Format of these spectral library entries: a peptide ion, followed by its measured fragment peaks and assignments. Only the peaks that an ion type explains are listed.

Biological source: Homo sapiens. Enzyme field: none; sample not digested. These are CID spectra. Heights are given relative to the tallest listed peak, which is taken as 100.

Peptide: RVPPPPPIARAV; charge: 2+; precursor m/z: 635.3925
228.180	5	a2
256.177	21	b2
362.228	13	y7^2+
410.753	17	y8^2+
459.279	52	y9^2+
507.808	22	y10^2+
541.334	39	b10^2+
568.334	14	b11-17^2+
576.855	9	b11^2+
626.389	10	y6
626.880	16	prec-17^2+
627.368	8	b6-17
820.502	9	y8
854.513	9	b8
917.543	11	y9
1014.608	100	y10
1113.676	17	y11
ID confidence: 99%

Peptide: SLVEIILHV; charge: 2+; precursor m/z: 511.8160
255.142	8	y2
300.189	9	b3
368.227	12	y3
411.758	33	y7^2+
429.231	11	b4
444.266	3	b8-18^2+
453.276	100	b8^2+
481.313	20	y4
542.319	13	b5
594.393	11	y5
655.394	9	b6
723.441	38	y6
768.479	11	b7
822.507	46	y7
905.543	40	b8
ID confidence: 99%